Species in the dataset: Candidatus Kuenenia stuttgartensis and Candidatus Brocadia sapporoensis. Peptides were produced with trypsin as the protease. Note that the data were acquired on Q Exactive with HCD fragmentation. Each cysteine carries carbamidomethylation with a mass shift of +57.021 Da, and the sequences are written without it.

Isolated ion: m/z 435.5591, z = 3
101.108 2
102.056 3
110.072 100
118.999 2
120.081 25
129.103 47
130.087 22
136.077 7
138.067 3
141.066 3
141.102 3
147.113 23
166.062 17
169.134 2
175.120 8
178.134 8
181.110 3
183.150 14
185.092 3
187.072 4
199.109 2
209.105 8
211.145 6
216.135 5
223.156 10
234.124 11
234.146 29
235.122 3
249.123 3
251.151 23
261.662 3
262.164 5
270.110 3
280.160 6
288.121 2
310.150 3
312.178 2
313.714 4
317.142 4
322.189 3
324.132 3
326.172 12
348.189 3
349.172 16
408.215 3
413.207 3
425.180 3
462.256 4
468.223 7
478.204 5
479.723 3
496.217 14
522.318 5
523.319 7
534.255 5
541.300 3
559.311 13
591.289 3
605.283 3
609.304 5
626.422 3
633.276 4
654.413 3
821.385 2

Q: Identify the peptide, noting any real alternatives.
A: LHADTAHPIN(deam)SK
Probability: 0.98

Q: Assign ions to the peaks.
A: y1+ 147.11; y2+ 234.15; y3+ 349.17; y4+ 462.26; y5+ 559.31; y5++ 280.16; b2+ 251.15; b3+ 322.19; b6+ 609.30; y1-H2O+ 129.10; y1-NH3+ 130.09; y2-H2O+ 216.14; y5-H2O+ 541.30; b6-H2O+ 591.29; b8-H2O++ 413.21; a2+ 223.16; int(HA-CO) 181.11; int(PI-CO) 183.15; int(AD) 187.07; int(HA) 209.11; int(PI) 211.15; int(HP) 235.12; int(ADT-H2O) 270.11; int(ADT) 288.12; int(TAH) 310.15; int(HAD) 324.13; int(PIN(deam)) 326.17; int(HADT) 425.18; immonium K 101.11; immonium H 110.07

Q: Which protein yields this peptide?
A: Putative septation protein SpoVG (spoVG, Q1PZC8, Kuenenia stuttgartiensis), residues 94 to 105.